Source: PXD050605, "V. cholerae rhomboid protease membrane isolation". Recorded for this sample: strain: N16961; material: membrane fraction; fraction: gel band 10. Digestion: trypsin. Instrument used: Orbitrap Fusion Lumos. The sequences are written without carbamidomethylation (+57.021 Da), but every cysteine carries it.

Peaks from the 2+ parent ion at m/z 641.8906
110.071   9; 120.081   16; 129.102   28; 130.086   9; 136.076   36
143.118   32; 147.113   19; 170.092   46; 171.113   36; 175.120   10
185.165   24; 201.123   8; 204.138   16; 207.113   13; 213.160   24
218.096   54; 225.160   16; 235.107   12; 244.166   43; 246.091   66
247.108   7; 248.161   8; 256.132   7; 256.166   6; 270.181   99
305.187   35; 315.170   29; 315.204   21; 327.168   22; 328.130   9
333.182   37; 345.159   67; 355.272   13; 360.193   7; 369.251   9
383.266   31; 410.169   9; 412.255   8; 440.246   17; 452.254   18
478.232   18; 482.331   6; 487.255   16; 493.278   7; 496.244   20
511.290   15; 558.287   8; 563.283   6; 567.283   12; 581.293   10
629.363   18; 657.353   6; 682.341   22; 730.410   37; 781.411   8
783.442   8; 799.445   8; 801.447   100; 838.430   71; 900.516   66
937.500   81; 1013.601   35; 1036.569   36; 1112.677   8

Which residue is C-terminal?
Lysine, K.

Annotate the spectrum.
129.102: y1-H2O, 130.086: y1-NH3, 143.118: a2, 147.113: y1, 171.113: b2, 244.166: y2, 270.181: b3, 315.204: y3, 355.272: a4, 383.266: b4, 482.331: b5, 629.363: y6, 730.410: y7, 783.442: y8-H2O, 801.447: y8, 900.516: y9, 1013.601: y10, 1112.677: y11

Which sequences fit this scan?
GIVLVATSNIAPK 99%
Further peaks fit a co-eluting peptide: NMVVGVTEGFTK, 2+, precursor 641.33. Ions: 246.091: b2, 248.161: y2, 345.159: b3, 452.254: y4, 581.293: y5, 682.341: y6, 781.411: y7, 838.430: y8, 937.500: y9, 1036.569: y10